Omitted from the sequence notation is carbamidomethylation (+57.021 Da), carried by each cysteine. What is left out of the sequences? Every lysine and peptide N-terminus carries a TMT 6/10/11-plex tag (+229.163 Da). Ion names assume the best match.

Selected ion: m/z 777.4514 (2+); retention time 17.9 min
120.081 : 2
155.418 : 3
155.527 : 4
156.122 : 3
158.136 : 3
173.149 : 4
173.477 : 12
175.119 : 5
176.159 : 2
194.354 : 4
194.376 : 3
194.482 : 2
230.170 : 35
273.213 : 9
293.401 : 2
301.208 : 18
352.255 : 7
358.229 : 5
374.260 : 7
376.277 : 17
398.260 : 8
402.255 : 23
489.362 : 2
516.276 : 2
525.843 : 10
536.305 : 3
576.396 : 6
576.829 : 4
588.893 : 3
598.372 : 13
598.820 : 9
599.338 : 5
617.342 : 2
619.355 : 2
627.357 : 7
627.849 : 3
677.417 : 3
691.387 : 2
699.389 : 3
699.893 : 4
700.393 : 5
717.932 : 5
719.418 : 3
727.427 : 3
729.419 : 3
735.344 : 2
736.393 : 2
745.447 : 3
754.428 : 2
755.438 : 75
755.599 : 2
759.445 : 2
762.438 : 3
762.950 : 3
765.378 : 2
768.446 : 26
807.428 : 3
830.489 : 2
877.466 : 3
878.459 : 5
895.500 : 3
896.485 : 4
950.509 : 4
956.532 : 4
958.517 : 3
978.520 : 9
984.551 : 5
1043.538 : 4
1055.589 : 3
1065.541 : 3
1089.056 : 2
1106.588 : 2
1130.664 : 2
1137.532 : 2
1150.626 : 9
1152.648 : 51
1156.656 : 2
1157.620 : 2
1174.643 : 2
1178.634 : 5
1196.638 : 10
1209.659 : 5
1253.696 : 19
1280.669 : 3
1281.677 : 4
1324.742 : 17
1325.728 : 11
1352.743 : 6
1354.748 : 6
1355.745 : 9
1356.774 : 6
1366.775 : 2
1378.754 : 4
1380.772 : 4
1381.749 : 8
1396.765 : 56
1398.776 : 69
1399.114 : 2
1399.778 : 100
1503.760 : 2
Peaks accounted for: 1152.65 (y9) | 230.17 (intact tag) | 768.45 (precursor-H2O^2) | 402.26 (b2) | 1253.70 (y10) | 301.21 (b1) | 376.28 (y1) | 1150.63 (a10) | 273.21 (a1) | 978.52 (b8) | 627.36 (b5) | 374.26 (a2) | 576.40 (y3) | 984.55 (y7) | 1178.63 (b10) | 576.83 (y9^2) | 950.51 (a8) | 1065.54 (b9) | 727.43 (y4) | 1055.59 (y8) | 489.36 (y2)
What it could be: {"ATPAGVTESIK, carrying a sodium ion in place of a proton (+21.982 Da) at an undetermined site": "90%"}
From protein: Tyrosine-protein kinase ephrin type A/B receptor-like domain-containing protein (CHLRE_16g650600v5, A8J9H7)
Organism: Chlamydomonas reinhardtii
Neutral mass: 1552.888 Da

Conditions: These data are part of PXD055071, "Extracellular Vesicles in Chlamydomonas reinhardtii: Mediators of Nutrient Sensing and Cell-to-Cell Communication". Sample origin: Chlamydomonas reinhardtii. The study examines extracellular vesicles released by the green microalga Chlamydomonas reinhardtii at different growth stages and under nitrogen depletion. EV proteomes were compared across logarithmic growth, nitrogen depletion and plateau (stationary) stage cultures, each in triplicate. Proteolysis: trypsin. Measured on Orbitrap Fusion (HCD).